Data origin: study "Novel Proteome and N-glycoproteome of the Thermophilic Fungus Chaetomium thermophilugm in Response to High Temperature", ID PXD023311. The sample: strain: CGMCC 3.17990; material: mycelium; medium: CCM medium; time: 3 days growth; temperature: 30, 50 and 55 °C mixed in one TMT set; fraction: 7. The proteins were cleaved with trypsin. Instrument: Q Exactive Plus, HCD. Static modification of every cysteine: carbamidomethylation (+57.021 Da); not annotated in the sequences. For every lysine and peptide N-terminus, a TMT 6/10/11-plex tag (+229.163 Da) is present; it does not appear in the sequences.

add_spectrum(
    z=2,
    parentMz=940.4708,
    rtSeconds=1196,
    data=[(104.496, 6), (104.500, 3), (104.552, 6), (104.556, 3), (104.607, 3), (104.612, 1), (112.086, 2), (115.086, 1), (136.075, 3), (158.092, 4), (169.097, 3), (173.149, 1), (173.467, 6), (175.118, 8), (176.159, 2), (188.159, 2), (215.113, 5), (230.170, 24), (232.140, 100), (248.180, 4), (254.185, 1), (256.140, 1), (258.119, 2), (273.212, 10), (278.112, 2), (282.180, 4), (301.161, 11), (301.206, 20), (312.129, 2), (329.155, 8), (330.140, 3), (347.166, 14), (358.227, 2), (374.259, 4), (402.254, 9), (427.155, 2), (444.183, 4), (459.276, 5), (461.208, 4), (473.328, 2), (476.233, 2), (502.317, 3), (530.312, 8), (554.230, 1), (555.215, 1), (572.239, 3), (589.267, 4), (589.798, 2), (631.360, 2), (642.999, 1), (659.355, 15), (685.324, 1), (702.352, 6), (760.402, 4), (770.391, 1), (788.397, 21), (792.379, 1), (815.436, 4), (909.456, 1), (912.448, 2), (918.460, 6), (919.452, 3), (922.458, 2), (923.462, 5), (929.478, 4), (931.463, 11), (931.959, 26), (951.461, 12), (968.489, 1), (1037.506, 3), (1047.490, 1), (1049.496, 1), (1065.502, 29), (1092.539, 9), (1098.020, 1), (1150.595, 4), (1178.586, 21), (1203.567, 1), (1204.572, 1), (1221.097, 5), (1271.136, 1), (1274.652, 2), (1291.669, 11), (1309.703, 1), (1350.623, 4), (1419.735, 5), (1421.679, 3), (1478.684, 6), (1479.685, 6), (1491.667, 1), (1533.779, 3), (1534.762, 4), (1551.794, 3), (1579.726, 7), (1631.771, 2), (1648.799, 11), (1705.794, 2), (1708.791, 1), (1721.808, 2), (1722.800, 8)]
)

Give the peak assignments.
112.086 (imm R-NH3), 136.075 (imm Y), 158.092 (y1-NH3), 175.118 (y1), 215.113 (y2-NH3), 230.170 (cleaved tag), 232.140 (y2), 273.212 (a1), 278.112 (YN internal), 301.206 (b1), 329.155 (y3-H2O), 330.140 (y3-NH3), 347.166 (y3), 374.259 (a2), 402.254 (b2), 444.183 (y4-NH3), 459.276 (b3), 461.208 (y4), 502.317 (a4), 530.312 (b4), 572.239 (y5-NH3), 589.267 (y5), 631.360 (a5), 659.355 (b5), 685.324 (y6-NH3), 702.352 (y6), 760.402 (a6), 770.391 (b6-H2O), 788.397 (b6), 815.436 (y7), 912.448 (y8-NH3), 923.462 (a7), 929.478 (y8), 931.463 (precursor-H2O^2+), 931.959 (precursor-NH3^2+), 951.461 (b7), 1037.506 (a8), 1047.490 (b8-H2O), 1065.502 (b8), 1092.539 (y9), 1150.595 (a9), 1178.586 (b9), 1203.567 (y10-H2O), 1204.572 (y10-H2O isotope), 1274.652 (b10-NH3), 1291.669 (b10), 1350.623 (y11), 1419.735 (b11), 1478.684 (y13), 1479.685 (y13 isotope), 1533.779 (b12), 1579.726 (y14), 1631.771 (b13-NH3), 1648.799 (b13)

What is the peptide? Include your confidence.
ATGAEEYNILQNN(+0.98)GR [0.99]

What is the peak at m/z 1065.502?
m/z 1065.502, ion b8, the first 8 residues (ATGAEEYN), charge 1+.

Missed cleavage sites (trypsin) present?
None.